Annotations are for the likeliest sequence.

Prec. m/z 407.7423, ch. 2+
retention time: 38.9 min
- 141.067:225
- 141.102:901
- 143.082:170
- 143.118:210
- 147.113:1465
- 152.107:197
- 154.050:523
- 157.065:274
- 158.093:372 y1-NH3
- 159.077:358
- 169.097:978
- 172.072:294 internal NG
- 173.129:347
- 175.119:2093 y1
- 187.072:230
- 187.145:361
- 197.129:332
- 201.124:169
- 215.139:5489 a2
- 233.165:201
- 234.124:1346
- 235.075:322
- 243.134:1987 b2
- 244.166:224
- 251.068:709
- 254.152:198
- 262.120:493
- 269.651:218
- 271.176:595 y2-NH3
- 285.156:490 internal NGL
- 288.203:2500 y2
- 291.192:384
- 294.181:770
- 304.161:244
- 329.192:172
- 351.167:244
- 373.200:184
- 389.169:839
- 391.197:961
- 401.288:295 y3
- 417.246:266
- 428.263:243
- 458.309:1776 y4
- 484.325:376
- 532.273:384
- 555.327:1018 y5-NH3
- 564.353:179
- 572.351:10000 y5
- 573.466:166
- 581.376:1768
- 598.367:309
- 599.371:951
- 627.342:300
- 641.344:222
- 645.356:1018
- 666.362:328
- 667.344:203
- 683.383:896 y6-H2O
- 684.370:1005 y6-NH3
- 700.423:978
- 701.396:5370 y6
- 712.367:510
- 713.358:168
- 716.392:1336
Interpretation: LENGLLR
Assignment confidence: 0.50
Competing matches: IENGLIR - 0.50
These differ only by I and L, which have the same mass.
Precursor neutral mass: 813.470 Da

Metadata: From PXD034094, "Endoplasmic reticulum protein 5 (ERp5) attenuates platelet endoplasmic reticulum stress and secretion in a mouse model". The sample analysed here came from Mus musculus. Sample conditions: genotype: wild type; material: platelet releasate; treatment: thrombin 0.5 U/ml; time: 5 min; sex: male. Cleavage enzyme: trypsin. The mass spectrometer used was Q Exactive HF, with HCD as the fragmentation method.